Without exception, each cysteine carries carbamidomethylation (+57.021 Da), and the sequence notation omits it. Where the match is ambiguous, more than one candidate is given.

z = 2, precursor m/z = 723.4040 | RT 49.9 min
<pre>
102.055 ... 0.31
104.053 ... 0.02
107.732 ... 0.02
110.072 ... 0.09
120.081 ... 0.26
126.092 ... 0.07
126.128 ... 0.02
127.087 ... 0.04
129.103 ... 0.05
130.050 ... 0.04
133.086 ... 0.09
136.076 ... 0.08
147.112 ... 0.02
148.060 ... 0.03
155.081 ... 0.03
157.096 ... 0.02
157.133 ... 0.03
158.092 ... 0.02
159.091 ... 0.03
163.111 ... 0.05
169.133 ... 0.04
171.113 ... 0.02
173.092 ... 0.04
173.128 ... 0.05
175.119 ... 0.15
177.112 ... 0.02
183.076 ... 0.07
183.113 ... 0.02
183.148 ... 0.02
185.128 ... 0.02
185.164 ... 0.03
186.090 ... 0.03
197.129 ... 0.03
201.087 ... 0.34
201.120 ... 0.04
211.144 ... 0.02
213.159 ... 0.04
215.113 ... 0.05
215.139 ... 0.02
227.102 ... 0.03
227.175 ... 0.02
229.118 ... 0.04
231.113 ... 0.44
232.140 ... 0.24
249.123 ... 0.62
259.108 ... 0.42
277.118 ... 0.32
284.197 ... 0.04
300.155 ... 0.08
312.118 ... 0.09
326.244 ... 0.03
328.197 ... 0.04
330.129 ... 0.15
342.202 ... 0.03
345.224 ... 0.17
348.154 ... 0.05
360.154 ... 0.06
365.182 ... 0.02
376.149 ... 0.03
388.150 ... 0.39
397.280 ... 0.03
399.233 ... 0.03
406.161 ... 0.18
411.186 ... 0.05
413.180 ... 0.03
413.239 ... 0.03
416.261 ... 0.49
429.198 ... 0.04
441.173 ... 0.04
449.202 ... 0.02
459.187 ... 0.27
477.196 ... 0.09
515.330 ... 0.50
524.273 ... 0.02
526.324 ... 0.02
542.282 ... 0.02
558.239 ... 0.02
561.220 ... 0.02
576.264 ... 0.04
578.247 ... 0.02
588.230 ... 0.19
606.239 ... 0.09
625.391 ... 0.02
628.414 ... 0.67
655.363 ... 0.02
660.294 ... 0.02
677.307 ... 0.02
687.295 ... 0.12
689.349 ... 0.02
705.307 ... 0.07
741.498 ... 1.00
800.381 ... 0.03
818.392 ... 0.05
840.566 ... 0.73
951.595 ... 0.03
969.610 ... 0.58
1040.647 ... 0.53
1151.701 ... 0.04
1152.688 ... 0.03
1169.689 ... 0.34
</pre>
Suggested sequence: EFEAEVLLVAIGR - 99%
Formula: C66H108N16O20
Precursor error: +0.6 ppm
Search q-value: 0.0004
From protein: Dihydrolipoyl dehydrogenase (pdhL, Q9S2Q6)
Position in protein: 279-291
Species: Streptomyces coelicolor
Assignments: 102.055 -> a(1) | 120.081 -> imm. F | 157.133 -> AI-CO internal | 158.092 -> y(1)-NH3 | 171.113 -> VA internal | 173.092 -> EA-CO internal | 175.119 -> y(1) | 183.076 -> EA-H2O internal | 185.128 -> AI internal | 185.164 -> VL-CO internal | 201.087 -> EA internal | 213.159 -> VL internal | 215.113 -> y(2)-NH3 | 227.175 -> LL internal | 229.118 -> EV internal | 232.140 -> y(2) | 249.123 -> a(2) | 259.108 -> b(2)-H2O | 277.118 -> b(2) | 284.197 -> LVA internal | 300.155 -> AEV internal | 312.118 -> EAE-H2O internal | 326.244 -> VLL internal | 328.197 -> y(3)-NH3 | 330.129 -> EAE internal | 342.202 -> EVL internal | 345.224 -> y(3) | 348.154 -> FEA internal | 388.150 -> b(3)-H2O | 397.280 -> LLVA internal | 399.233 -> y(4)-NH3 | 406.161 -> b(3) | 413.239 -> AEVL internal | 416.261 -> y(4) | 429.198 -> EAEV internal | 449.202 -> a(4) | 459.187 -> b(4)-H2O | 477.196 -> b(4) | 515.330 -> y(5) | 578.247 -> a(5) | 588.230 -> b(5)-H2O | 606.239 -> b(5) | 628.414 -> y(6) | 687.295 -> b(6)-H2O | 705.307 -> b(6) | 741.498 -> y(7) | 800.381 -> b(7)-H2O | 818.392 -> b(7) | 840.566 -> y(8) | 951.595 -> y(9)-H2O | 969.610 -> y(9) | 1040.647 -> y(10) | 1169.689 -> y(11)

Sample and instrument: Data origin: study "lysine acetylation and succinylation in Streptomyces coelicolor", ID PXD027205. The sample under study is from Streptomyces coelicolor. Experimental condition: strain: M145; material: mycelium cells; medium: TSB with 50 mM glucose; time: log phase, 2 days. The proteins underwent trypsin digestion. Spectra were recorded on Q Exactive HF-X using HCD fragmentation.